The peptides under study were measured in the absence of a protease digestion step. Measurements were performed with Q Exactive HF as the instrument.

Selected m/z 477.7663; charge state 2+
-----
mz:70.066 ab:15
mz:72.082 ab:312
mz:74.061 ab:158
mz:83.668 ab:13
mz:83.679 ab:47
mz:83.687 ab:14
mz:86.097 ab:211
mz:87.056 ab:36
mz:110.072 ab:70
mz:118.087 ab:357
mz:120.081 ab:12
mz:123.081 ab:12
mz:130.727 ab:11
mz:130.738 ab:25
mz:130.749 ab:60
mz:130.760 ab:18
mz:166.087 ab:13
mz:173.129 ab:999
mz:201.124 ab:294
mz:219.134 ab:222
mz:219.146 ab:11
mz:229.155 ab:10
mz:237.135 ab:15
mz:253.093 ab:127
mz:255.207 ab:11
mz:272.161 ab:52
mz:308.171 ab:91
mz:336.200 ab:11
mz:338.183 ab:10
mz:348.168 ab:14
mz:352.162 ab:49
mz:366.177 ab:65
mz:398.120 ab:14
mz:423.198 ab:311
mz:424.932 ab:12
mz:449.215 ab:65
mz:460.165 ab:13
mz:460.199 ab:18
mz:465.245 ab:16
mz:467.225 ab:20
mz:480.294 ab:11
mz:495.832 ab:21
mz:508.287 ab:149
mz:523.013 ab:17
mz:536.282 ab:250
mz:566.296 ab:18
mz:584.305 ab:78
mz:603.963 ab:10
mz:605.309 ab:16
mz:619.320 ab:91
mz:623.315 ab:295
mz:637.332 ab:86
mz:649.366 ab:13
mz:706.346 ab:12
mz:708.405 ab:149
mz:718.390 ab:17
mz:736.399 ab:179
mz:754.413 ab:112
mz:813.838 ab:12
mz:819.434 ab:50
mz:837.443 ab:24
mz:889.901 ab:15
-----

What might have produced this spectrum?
{"SLHEVGLSL": "near certain"}

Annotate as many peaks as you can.
72.082 = imm(V) | 86.097 = imm(L/I) | 110.072 = imm(H) | 173.129 = a2 | 201.124 = b2 | 219.134 = y2 | 338.183 = b3 | 348.168 = int. HEV-H2O | 366.177 = int. HEV | 423.198 = int. HEVG | 449.215 = b4-H2O | 467.225 = b4 | 566.296 = b5 | 605.309 = b6-H2O | 623.315 = b6 | 708.405 = a7 | 718.390 = b7-H2O | 736.399 = b7 | 754.413 = y7

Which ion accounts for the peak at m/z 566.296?
What appears at m/z 566.296 is b5, namely the first 5 residues (SLHEV), charge 1+.

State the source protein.
PR domain zinc finger protein 4 (PRDM4, Q9UKN5), residues 316 to 324.